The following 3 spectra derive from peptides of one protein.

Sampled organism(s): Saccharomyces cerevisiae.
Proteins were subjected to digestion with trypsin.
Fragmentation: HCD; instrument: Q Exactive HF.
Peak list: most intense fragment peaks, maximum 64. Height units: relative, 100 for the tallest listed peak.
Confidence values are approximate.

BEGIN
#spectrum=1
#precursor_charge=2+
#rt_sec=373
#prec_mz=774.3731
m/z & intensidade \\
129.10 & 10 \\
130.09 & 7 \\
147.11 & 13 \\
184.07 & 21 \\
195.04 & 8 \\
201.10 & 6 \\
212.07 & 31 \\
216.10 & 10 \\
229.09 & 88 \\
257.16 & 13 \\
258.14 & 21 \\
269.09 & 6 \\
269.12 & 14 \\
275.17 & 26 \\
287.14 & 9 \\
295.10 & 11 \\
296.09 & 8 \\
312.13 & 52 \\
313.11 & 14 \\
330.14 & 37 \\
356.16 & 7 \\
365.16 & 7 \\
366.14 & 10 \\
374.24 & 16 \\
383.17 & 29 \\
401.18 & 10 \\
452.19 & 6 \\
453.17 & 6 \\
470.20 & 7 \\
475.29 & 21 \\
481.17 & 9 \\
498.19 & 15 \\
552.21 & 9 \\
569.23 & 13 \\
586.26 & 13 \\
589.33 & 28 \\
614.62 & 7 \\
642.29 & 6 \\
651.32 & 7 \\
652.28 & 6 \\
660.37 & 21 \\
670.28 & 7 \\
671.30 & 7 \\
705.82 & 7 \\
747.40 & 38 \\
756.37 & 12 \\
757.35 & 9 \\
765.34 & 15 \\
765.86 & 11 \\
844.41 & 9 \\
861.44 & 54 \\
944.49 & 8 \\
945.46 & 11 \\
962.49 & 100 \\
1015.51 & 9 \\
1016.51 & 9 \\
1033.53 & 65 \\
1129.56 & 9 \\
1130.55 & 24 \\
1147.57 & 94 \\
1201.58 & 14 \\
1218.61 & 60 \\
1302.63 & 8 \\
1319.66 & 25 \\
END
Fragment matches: 147.11 [y1]; 275.17 [y2]; 374.24 [y3]; 475.29 [y4]; 589.33 [y5]; 660.37 [y6]; 747.40 [y7]; 861.44 [y8]; 962.49 [y9]; 1033.53 [y10]; 1147.57 [y11]; 1218.61 [y12]; 1319.66 [y13]; 229.09 [b2]; 330.14 [b3]; 401.18 [b4]; 586.26 [b6]; 129.10 [y1-H2O]; 130.09 [y1-NH3]; 257.16 [y2-H2O]; 258.14 [y2-NH3]; 944.49 [y9-H2O]; 945.46 [y9-NH3]; 1015.51 [y10-H2O]; 1016.51 [y10-NH3]; 1129.56 [y11-H2O]; 1130.55 [y11-NH3]; 1201.58 [y12-NH3]; 1302.63 [y13-NH3]; 212.07 [b2-NH3]; 312.13 [b3-H2O]; 313.11 [b3-NH3]; 383.17 [b4-H2O]; 498.19 [b5-NH3]; 569.23 [b6-NH3]; 670.28 [b7-NH3]; 201.10 [a2]; 765.86 [parent-NH3++]; 216.10 [internal-NT]; 269.12 [internal-NTA-H2O]; 287.14 [internal-NTA]
Best candidate: NNTANATNSANTVQK, probability 0.99

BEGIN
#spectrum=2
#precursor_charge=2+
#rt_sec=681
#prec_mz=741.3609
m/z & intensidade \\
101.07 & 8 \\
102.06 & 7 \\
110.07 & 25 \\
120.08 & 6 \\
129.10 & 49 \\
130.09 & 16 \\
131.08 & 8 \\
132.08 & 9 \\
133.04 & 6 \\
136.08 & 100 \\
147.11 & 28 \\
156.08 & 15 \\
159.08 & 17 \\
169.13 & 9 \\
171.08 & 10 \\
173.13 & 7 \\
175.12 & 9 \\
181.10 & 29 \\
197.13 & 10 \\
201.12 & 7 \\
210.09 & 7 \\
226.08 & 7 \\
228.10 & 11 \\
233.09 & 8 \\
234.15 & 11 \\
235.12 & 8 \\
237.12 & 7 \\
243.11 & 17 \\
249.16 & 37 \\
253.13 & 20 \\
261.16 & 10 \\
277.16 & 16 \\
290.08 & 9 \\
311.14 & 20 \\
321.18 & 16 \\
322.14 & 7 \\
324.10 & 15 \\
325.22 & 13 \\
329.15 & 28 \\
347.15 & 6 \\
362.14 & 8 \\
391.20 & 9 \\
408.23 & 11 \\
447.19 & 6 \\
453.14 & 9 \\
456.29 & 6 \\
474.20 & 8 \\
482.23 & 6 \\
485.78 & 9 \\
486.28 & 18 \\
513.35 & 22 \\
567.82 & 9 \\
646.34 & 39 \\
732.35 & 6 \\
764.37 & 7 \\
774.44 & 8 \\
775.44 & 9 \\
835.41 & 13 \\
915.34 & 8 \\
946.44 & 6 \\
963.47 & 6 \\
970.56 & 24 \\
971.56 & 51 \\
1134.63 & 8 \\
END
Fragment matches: 147.11 [y1]; 261.16 [y2]; 408.23 [y3]; 764.37 [y6]; 835.41 [y7]; 963.47 [y8]; 277.16 [b2]; 391.20 [b3]; 946.44 [b8]; 129.10 [y1-H2O]; 130.09 [y1-NH3]; 249.16 [a2]; 732.35 [parent-H2O++]; 101.07 [imm Q]; 120.08 [imm F]; 136.08 [imm Y]
Best candidate: YLNQQANNQFNK, probability 0.99

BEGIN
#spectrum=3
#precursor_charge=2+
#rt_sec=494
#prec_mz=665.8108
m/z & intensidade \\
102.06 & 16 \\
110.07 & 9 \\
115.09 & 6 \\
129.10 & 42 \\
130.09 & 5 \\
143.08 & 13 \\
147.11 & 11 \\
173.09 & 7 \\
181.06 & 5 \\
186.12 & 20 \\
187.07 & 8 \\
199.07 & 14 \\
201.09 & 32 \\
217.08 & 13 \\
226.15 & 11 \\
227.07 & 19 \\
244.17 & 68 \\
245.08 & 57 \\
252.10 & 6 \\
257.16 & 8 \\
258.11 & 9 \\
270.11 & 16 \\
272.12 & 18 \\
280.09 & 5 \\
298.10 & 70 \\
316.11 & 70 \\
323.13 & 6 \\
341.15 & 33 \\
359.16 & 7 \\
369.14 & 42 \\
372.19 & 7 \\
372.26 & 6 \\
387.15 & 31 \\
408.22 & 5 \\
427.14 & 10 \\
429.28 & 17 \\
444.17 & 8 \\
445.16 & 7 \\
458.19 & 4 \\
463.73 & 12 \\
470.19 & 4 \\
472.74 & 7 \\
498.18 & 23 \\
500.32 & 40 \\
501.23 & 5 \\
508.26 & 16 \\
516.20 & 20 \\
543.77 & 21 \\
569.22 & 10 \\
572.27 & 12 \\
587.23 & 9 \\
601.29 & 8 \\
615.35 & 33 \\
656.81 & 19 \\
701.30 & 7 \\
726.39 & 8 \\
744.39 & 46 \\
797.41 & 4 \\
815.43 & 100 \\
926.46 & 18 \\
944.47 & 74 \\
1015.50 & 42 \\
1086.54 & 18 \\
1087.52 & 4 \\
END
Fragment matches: 147.11 [y1]; 244.17 [y2]; 372.26 [y3]; 429.28 [y4]; 500.32 [y5]; 615.35 [y6]; 744.39 [y7]; 815.43 [y8]; 408.22 [y8++]; 944.47 [y9]; 472.74 [y9++]; 1015.50 [y10]; 508.26 [y10++]; 1086.54 [y11]; 543.77 [y11++]; 601.29 [y12++]; 245.08 [b2]; 316.11 [b3]; 387.15 [b4]; 516.20 [b5]; 587.23 [b6]; 129.10 [y1-H2O]; 130.09 [y1-NH3]; 226.15 [y2-H2O]; 797.41 [y8-H2O]; 926.46 [y9-H2O]; 463.73 [y9-H2O++]; 227.07 [b2-H2O]; 298.10 [b3-H2O]; 369.14 [b4-H2O]; 498.18 [b5-H2O]; 569.22 [b6-H2O]; 102.06 [a1]; 217.08 [a2]; 359.16 [a4]; 656.81 [parent-H2O++]; 115.09 [internal-AA-CO]; 143.08 [internal-AA]; 173.09 [internal-AE-CO]; 186.12 [internal-GK]; 187.07 [internal-DA]; 201.09 [internal-AE]; 257.16 [internal-AGK]; 258.11 [internal-DAA]; 272.12 [internal-AAE]; 372.19 [internal-DAGK]; 445.16 [internal-EAED]
Best candidate: EDAAEAEDAGKPK, probability 0.99

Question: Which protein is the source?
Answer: Suppressor protein STM1 (STM1, P39015).

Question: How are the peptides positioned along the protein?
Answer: EDAAEAEDAGKPK (133-145), YLNQQANNQFNK (154-165), NNTANATNSANTVQK (246-260).

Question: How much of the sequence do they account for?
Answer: A total of 40 of 273 residues (15%).